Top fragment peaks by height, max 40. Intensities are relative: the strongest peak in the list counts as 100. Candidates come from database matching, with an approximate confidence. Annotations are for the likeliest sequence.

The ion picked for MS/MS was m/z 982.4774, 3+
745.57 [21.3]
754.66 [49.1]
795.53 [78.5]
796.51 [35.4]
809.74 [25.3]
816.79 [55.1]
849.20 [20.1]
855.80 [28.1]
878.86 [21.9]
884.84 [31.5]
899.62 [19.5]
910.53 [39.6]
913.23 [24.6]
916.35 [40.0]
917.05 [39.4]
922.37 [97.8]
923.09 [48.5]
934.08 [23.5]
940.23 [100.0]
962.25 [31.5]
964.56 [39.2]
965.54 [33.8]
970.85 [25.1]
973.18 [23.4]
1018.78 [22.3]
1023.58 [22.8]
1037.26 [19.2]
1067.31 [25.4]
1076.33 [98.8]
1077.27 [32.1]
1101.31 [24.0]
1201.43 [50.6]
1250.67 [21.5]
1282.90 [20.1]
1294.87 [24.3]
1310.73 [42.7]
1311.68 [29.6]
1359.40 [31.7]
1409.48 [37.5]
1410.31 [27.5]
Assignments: 795.53 -> y7 | 910.53 -> y8 | 1023.58 -> y9 | 1310.73 -> y12 | 913.23 -> y16 2+ | 1037.26 -> y18 2+ | 1101.31 -> y19 2+ | 1201.43 -> y21 2+ | 1409.48 -> y25 2+ | 940.23 -> y25 3+ | 1250.67 -> b11 | 754.66 -> b13 2+ | 962.25 -> b17 2+ | 1018.78 -> b18 2+ | 1076.33 -> b19 2+ | 1282.90 -> b23 2+ | 855.80 -> b23 3+ | 884.84 -> b24 3+ | 922.37 -> b25 3+ | 1067.31 -> b19-H2O 2+ | 745.57 -> b7 or b13-H2O 2+ | 796.51 -> y7 isotope | 1311.68 -> y12 isotope
Leading candidate: KTEADAEKTFEEKQGTEIDGRSISLY (fairly high)
Modified residues: none
Molecular formula: C126H201N33O48
Cleavages seen: 14 of 25
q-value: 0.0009
Source protein: Nucleolin (NCL, P19338)
Residues whose order the peaks leave open: T2-D5, A6-E7, T9-F10, E12-K13, G15-E17, G20-I23

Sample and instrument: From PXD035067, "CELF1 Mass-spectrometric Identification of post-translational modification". Origin (species): Homo sapiens. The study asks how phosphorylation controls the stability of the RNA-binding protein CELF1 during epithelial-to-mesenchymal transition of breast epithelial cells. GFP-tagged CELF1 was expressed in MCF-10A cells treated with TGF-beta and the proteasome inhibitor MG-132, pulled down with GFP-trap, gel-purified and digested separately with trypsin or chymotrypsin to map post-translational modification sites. Conditions of this sample: strain: MCF-10A; material: cells, GFP-CELF1 immunoprecipitate gel band; genotype: overexpression of GFP-tagged wild-type CELF1; extract: chymotrypsin digest. Digestion: chymotrypsin. MS/MS on Orbitrap Fusion Lumos, fragmentation by CID. Low-resolution MS/MS; allow 0.5 m/z on fragment masses.